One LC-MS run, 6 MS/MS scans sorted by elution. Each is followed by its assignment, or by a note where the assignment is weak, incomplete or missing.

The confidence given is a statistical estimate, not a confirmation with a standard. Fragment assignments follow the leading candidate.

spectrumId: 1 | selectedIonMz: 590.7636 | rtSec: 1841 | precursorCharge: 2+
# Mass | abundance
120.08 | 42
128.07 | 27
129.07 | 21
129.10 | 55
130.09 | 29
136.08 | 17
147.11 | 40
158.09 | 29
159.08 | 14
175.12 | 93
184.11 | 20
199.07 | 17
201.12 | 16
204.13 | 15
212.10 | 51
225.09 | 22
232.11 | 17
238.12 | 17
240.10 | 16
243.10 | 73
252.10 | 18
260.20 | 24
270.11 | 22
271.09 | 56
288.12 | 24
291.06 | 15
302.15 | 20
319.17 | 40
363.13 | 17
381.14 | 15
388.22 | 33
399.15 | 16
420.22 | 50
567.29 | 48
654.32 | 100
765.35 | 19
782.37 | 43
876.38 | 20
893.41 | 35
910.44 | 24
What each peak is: 175.12 = y(1), 319.17 = y(3), 420.22 = y(4), 567.29 = y(5), 654.32 = y(6), 782.37 = y(7), 910.44 = y(8), 271.09 = b(2), 399.15 = b(3), 158.09 = y(1)-NH3, 302.15 = y(3)-NH3, 765.35 = y(7)-NH3, 893.41 = y(8)-NH3, 381.14 = b(3)-H2O, 128.07 = a(1), 243.10 = a(2), 159.08 = internal-TG, 120.08 = immonium F
Candidate: (+26)-EDQQSFTGSR [high]

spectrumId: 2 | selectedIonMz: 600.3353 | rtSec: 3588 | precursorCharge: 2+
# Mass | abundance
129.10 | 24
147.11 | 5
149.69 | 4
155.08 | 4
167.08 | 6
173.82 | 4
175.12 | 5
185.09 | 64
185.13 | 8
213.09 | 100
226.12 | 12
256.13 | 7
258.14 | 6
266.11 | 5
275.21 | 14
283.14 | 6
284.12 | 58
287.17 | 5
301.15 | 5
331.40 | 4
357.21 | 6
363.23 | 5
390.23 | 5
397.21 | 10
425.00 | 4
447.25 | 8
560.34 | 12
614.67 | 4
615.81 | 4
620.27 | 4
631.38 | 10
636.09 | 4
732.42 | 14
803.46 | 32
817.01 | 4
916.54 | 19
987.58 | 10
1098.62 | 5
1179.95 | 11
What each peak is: 147.11 = y(1), 275.21 = y(2), 390.23 = y(3), 447.25 = y(4), 560.34 = y(5), 631.38 = y(6), 732.42 = y(7), 803.46 = y(8), 916.54 = y(9), 987.58 = y(10), 213.09 = b(2), 284.12 = b(3), 397.21 = b(4), 129.10 = y(1)-H2O, 266.11 = b(3)-H2O, 185.09 = a(2), 256.13 = a(3), 185.13 = internal-AL, 301.15 = internal-GDK, 357.21 = internal-ALAT
Candidate: (+26)-DAALATALGDKK [moderate]

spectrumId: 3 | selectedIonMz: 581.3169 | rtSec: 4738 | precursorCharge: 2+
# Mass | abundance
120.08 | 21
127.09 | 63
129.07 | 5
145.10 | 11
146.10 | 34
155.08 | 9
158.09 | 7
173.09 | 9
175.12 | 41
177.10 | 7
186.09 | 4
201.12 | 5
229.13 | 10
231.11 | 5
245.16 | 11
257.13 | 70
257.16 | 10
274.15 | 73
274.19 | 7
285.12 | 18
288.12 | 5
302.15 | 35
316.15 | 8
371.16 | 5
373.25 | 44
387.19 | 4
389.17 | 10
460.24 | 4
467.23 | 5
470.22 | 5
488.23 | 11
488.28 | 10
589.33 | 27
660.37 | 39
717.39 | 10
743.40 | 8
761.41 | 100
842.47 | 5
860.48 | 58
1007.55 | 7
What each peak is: 175.12 = y(1), 274.19 = y(2), 373.25 = y(3), 488.28 = y(4), 589.33 = y(5), 660.37 = y(6), 761.41 = y(7), 860.48 = y(8), 1007.55 = y(9), 155.08 = b(1), 302.15 = b(2), 158.09 = y(1)-NH3, 257.16 = y(2)-NH3, 743.40 = y(7)-H2O, 842.47 = y(8)-H2O, 285.12 = b(2)-NH3, 127.09 = a(1), 274.15 = a(2), 145.10 = internal-TA-CO, 173.09 = internal-TA, 201.12 = internal-VT, 288.12 = internal-ATD, 316.15 = internal-TDV, 387.19 = internal-ATDV, 389.17 = internal-TATD, 120.08 = immonium F
Candidate: (+26)-QFVTATDVVR [high]

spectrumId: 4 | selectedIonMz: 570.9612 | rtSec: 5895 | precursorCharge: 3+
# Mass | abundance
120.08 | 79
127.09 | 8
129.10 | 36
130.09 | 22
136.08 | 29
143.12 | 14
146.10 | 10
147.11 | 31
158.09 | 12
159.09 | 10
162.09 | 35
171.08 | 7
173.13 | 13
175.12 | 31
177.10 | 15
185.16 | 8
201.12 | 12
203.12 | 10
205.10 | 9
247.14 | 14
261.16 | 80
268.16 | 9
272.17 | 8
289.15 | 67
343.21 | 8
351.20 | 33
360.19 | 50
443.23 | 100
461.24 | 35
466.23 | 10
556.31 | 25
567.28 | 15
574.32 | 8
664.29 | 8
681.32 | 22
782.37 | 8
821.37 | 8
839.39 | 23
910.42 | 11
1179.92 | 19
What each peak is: 147.11 = y(1), 351.20 = y(3), 466.23 = y(4), 567.28 = y(5), 681.32 = y(6), 782.37 = y(7), 839.39 = y(8), 910.42 = y(9), 289.15 = b(2), 360.19 = b(3), 461.24 = b(4), 574.32 = b(5), 129.10 = y(1)-H2O, 130.09 = y(1)-NH3, 664.29 = y(6)-NH3, 821.37 = y(8)-H2O, 443.23 = b(4)-H2O, 556.31 = b(5)-H2O, 261.16 = a(2), 177.10 = internal-GF-CO, 205.10 = internal-GF, 120.08 = immonium F, 136.08 = immonium Y
Candidate: (+26)-VYATILNAGTNTDGFK [high]

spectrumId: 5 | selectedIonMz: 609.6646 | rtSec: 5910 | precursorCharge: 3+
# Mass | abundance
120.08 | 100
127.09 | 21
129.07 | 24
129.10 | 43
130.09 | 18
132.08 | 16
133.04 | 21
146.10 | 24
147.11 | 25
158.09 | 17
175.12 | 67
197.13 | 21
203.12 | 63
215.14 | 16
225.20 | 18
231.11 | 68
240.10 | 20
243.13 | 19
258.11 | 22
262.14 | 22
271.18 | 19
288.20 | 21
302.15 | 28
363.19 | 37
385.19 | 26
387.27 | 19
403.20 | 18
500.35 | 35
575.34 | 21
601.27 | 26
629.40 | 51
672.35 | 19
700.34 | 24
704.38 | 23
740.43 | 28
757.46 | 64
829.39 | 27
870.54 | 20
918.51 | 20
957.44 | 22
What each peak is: 175.12 = y(1), 288.20 = y(2), 387.27 = y(3), 500.35 = y(4), 629.40 = y(5), 757.46 = y(6), 870.54 = y(7), 601.27 = b(5), 700.34 = b(6), 829.39 = b(7), 957.44 = b(8), 158.09 = y(1)-NH3, 271.18 = y(2)-NH3, 740.43 = y(6)-NH3, 672.35 = a(6), 133.04 = immonium C(cam)
Candidate: (+26)-KGTQC(cam)VEQIQELVLR [very low]

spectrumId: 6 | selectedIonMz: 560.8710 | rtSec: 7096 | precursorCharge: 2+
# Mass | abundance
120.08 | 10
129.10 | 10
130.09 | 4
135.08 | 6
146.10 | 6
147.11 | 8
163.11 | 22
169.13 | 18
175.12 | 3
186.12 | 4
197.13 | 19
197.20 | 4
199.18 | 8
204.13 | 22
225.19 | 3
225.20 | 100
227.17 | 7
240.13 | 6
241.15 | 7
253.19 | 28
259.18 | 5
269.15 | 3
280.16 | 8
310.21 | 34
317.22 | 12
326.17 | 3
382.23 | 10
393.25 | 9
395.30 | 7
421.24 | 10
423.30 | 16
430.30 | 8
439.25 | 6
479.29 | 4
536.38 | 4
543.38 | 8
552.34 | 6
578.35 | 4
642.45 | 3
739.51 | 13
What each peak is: 147.11 = y(1), 204.13 = y(2), 317.22 = y(3), 430.30 = y(4), 543.38 = y(5), 642.45 = y(6), 739.51 = y(7), 253.19 = b(2), 382.23 = b(3), 479.29 = b(4), 578.35 = b(5), 129.10 = y(1)-H2O, 130.09 = y(1)-NH3, 186.12 = y(2)-H2O, 225.20 = a(2), 169.13 = internal-PV-CO, 197.13 = internal-PV, 199.18 = internal-LL-CO, 227.17 = internal-LL, 310.21 = internal-PVL, 326.17 = internal-EPV, 423.30 = internal-PVLL, 439.25 = internal-LEPV, 536.38 = internal-PVLLL
Candidate: (+26)-LLEPVLLLGK [high]

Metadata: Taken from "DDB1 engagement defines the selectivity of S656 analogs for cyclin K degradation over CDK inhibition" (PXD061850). The sample analysed here came from Homo sapiens. Recorded for this sample: strain: OCI-AML5; material: cells. Enzymatic digestion was performed using trypsin. MS/MS on Q Exactive HF, fragmentation by HCD.